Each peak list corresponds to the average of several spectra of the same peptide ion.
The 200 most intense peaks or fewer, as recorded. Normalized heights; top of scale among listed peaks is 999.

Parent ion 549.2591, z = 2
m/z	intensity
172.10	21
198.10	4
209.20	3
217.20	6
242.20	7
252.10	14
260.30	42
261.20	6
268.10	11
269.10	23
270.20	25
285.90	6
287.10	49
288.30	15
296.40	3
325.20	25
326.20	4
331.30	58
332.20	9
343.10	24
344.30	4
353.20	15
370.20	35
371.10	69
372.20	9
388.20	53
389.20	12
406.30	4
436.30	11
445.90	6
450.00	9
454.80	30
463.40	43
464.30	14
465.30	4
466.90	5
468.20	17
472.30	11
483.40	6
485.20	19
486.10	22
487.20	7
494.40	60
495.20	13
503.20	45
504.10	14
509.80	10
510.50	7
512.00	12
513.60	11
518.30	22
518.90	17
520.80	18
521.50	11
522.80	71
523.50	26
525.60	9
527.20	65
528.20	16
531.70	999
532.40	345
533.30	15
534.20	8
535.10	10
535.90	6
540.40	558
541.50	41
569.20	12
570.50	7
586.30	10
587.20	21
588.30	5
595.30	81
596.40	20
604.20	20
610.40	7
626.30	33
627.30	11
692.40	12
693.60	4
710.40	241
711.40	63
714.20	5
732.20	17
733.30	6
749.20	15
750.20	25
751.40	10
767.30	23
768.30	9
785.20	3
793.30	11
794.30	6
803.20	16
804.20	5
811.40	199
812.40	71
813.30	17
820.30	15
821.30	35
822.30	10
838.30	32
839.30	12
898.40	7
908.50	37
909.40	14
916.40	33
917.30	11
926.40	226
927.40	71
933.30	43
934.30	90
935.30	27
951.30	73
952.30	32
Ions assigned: 172.10 is b2; 260.30 is y2; 269.10 is b3-H2O; 270.20 is b3-NH3; 287.10 is b3; 331.30 is y3; 370.20 is b4-H2O; 371.10 is b4-NH3; 372.20 is b4-NH3 isotope; 388.20 is b4; 389.20 is b4 isotope; 486.10 is b5-NH3; 487.20 is b5-NH3 isotope; 494.40 is y4; 495.20 is y4 isotope; 503.20 is b5; 504.10 is b5 isotope; 540.40 is precursor-H2O 2+; 587.20 is b6-NH3; 588.30 is b6-NH3 isotope; 595.30 is y5; 596.40 is y5 isotope; 604.20 is b6; 710.40 is y6; 711.40 is y6 isotope; 750.20 is b7-NH3; 767.30 is b7; 768.30 is b7 isotope; 811.40 is y7; 812.40 is y7 isotope; 821.30 is b8-NH3; 822.30 is b8-NH3 isotope; 838.30 is b8; 839.30 is b8 isotope; 908.50 is y8-H2O; 926.40 is y8; 927.40 is y8 isotope; 934.30 is b9-NH3; 935.30 is b9-NH3 isotope
Likeliest peptide: GNDTDTYALK (very strong)
Mods: none; Calculated monoisotopic mass: 1096.5037 Da; Bonds covered: 7 of 9; Organism: Escherichia coli; Order not fixed by the main ion series: G1-N2, L9-K10

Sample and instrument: This sample is of Escherichia coli origin. Fragmentation technique: CID. MS2 resolution: low (0.5 m/z tolerance).